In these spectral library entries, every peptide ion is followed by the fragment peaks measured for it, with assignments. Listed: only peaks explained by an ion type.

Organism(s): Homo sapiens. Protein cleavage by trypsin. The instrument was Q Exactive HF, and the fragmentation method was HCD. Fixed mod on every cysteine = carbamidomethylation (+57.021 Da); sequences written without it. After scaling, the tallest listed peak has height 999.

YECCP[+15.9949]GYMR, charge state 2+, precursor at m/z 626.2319
133.04 408 imm(C(cam))
136.08 741 imm(Y)
175.12 254 y1
265.12 582 a2
293.11 435 b2
453.14 223 b3
480.18 153 y7++
639.29 999 y5
799.32 269 y6
959.35 410 y7
Confidence in the match: 0.85
Also possible: YECCPGYM[+15.9949]R (0.10)

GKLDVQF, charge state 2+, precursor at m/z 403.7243
72.08 418 imm(V)
84.04 614 imm(Q-NH3)
84.08 217 imm(K-NH3)
86.10 592 imm(L/I)
101.07 338 imm(Q)
120.08 862 imm(F)
166.09 999 y1
186.12 210 b2
228.13 57 internal VQ
229.12 43 internal LD
276.13 89 y2-H2O
277.12 380 y2-NH3
281.20 75 b3-H2O
299.21 68 b3
328.18 42 internal LDV
396.22 65 b4-H2O
414.23 261 b4
485.31 95 a5
513.30 295 b5
624.34 48 b6-NH3
641.36 68 b6
Confidence in the match: 0.98